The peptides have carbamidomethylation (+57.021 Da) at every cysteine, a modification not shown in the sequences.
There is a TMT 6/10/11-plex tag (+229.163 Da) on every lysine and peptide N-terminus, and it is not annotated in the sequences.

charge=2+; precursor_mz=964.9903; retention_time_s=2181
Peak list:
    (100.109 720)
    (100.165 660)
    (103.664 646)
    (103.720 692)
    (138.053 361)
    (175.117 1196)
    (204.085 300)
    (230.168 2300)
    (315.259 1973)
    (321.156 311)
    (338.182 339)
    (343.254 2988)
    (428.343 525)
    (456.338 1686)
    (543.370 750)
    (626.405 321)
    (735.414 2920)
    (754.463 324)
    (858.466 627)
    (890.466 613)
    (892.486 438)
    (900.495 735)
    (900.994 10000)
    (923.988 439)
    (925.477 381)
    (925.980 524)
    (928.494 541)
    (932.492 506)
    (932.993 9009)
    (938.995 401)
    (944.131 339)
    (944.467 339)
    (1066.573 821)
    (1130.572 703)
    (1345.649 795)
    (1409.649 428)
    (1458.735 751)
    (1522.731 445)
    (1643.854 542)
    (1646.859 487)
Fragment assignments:
175.117,y1
338.182,y2
735.414,y6
343.254,b1
456.338,b2
543.370,b3
321.156,y2-NH3
1409.649,y13-CH4SO
1522.731,y14-CH4SO
626.405,b4-CH4SO
754.463,b5-CH4SO
1130.572,b9-CH4SO
315.259,a1
428.343,a2
932.993,precursor-CH4SO^2
230.168,tag ion
Putative peptide: IISM[+15.9949]QM[+15.9949]GGDLGQVYR
Chance of being right: 0.90
Next best: none
Elemental formula: C79[13C]4H138N21[15N]O26S2
Monoisotopic mass: 1927.9699 Da
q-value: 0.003
Precursor neutral mass: 1927.966 Da

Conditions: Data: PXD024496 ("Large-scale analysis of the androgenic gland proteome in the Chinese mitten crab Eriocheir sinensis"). Taxonomy: Eriocheir sinensis. Recorded for this sample: material: androgenic gland. The peptides come from proteins digested with trypsin. Which instrument and fragmentation? Q Exactive HF and HCD.